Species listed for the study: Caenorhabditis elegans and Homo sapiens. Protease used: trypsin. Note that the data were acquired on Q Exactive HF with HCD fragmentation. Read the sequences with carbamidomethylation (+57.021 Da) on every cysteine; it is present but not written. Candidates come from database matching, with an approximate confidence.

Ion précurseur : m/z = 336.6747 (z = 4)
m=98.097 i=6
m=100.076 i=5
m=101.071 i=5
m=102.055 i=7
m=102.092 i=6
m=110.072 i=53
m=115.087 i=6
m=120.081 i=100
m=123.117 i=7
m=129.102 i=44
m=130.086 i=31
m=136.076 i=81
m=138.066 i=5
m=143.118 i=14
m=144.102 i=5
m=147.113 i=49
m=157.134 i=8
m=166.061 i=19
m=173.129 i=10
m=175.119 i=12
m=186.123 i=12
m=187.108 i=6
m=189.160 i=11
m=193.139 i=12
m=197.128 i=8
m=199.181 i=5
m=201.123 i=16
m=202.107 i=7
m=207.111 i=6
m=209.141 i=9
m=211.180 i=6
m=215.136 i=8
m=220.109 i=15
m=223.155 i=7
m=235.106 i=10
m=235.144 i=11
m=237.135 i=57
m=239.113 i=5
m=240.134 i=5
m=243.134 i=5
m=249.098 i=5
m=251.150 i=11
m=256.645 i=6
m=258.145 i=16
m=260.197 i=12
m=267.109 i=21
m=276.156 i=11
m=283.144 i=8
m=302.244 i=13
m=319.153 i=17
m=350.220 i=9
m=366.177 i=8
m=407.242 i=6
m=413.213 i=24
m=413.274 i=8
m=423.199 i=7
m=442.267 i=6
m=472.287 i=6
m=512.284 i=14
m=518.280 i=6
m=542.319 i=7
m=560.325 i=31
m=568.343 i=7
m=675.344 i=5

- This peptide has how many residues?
  It contains 11 residues.

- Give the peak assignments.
  imm E at 102.06, imm H at 110.07, imm F at 120.08, y1-H2O at 129.10, y1-NH3 at 130.09, imm Y at 136.08, y1 at 147.11, y3 2+ at 207.11, a2 at 209.14, internal HL-CO at 223.16, b2 at 237.14, internal HE-CO at 239.11, internal HE-H2O at 249.10, internal HL at 251.15, y4 2+ at 256.65, y2-H2O at 258.15, internal HE at 267.11, y2 at 276.16, b3 at 350.22, internal VHE at 366.18, b4 at 407.24, y3 at 413.21, internal HLGD at 423.20, y4 at 512.28, y5 at 675.34

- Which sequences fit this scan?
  {"VHLGDFYVHEK": 0.99}

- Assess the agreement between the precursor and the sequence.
  From the calculated m/z, 336.6740, an error of +2.0 ppm follows.

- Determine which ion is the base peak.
  The peak at m/z 120.081 belongs to imm F, i.e. the immonium ion of phenylalanine.